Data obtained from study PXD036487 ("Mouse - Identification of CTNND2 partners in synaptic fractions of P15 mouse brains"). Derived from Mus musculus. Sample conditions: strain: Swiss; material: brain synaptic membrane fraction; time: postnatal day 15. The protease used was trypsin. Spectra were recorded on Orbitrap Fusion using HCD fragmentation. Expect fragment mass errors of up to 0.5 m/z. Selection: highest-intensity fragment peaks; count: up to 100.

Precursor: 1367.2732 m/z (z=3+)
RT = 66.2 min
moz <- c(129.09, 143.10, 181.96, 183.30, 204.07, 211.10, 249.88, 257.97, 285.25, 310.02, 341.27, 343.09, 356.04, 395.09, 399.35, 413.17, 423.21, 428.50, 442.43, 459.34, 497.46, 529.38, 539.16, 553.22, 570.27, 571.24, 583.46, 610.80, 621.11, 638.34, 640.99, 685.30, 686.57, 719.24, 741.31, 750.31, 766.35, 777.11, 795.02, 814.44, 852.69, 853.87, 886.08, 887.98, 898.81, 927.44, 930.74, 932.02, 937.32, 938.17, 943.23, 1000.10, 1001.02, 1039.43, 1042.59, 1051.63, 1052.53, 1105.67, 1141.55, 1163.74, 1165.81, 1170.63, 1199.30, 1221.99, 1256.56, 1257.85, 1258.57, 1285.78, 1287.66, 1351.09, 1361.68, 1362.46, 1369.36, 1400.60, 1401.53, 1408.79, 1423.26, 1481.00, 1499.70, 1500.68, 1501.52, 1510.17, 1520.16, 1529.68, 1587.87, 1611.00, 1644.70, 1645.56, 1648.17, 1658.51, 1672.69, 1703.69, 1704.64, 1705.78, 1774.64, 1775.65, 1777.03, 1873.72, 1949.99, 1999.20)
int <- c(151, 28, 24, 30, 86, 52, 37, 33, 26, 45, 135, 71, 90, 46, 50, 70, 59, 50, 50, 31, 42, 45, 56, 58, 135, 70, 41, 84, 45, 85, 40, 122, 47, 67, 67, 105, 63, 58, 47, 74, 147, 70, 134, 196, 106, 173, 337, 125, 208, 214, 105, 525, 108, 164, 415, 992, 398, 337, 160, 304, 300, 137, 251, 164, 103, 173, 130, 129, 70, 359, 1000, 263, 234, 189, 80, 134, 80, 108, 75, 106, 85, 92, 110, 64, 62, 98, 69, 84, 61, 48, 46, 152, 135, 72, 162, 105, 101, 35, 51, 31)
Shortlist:
- VGAKGPQQDSDSDDGEALGGNPMVAGFQDDVDIEDQTHGK (prob. 0.99)
Theoretical neutral mass: 4098.7985 Da
Error: -0.2 ppm
Cleavages seen: 23 of 39
Protein match: Rab-like protein 6 (Rabl6, Q5U3K5)
Precursor neutral mass: 4098.798 Da
Peak assignments: a2 or y1-18 = 129.09; y2 = 204.07; y3 = 341.27; y6^2+ = 343.09; b5 = 413.17; y5-17 = 553.22; y5 = 570.27; b7 = 638.34; y6 = 685.30; y13^2+ = 750.31; b8 = 766.35; y7 = 814.44; y15^2+ = 852.69; b18^2+ = 886.08; y16^2+ = 887.98; y8 = 927.44; b20^2+ = 943.23; b21^2+ = 1000.10; y9 = 1042.59; y19^2+ = 1051.63; y10 = 1141.55; b24^2+ = 1163.74; y22^2+ = 1165.81; b12 = 1170.63; b25^2+ = 1199.30; y23^2+ = 1221.99; y11 = 1256.56; y24^2+ = 1257.85; y26^2+ = 1351.09; p-18^3+ = 1361.68; b14 = 1400.60; b14 13C = 1401.53; y13 = 1499.70; b31^2+ = 1529.68; y15 = 1703.69; y15 13C = 1704.64; y16 = 1774.64; y16 13C = 1775.65; y17 = 1873.72